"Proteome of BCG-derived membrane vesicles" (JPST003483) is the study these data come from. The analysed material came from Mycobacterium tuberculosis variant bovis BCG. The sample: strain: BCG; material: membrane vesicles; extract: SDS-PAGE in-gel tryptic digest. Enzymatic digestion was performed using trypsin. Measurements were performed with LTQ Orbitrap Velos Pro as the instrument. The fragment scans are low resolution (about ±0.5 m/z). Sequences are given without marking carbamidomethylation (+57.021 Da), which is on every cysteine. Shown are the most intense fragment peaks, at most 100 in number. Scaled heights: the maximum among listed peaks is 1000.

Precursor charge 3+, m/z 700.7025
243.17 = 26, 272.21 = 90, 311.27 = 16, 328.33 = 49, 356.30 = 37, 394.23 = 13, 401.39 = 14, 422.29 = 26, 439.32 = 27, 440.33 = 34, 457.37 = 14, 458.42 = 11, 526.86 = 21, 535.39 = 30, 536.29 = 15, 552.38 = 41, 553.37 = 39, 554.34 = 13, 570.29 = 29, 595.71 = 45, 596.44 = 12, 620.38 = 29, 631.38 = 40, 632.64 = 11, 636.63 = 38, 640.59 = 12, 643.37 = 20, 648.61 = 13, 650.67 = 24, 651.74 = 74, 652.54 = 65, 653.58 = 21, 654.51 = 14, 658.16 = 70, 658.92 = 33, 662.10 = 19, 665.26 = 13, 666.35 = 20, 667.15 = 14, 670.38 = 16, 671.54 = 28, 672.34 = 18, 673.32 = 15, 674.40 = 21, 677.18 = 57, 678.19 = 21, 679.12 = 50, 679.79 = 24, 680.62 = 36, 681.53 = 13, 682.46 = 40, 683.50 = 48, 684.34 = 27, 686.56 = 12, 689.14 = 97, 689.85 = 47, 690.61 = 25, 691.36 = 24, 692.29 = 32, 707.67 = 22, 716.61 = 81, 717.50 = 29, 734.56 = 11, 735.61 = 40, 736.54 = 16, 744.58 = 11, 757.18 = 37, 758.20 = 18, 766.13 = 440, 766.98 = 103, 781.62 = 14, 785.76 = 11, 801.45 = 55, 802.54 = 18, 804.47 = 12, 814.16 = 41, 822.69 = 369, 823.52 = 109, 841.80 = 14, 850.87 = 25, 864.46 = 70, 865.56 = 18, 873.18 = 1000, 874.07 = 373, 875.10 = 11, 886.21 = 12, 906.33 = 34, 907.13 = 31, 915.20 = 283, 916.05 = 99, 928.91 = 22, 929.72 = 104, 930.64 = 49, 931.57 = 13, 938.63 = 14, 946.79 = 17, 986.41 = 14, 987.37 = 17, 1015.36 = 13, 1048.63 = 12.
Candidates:
- AGNITIVELHNHGLTEEPR, probability 99%
PTMs: none
Chemical formula: C90H146N28O30
Error: +4.6 ppm
Matched intensity: 47%
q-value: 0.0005
Neutral mass: 2099.086 Da
Annotation: 243.17 is b3, 272.21 is y2, 356.30 is b4, 526.86 is y9 2+, 570.29 is b6, 631.38 is y5, 716.61 is y12 2+, 766.13 is y13 2+, 801.45 is y7, 802.54 is y7 M+1, 822.69 is y14 2+, 873.18 is y15 2+, 915.20 is b17 2+, 929.72 is y16 2+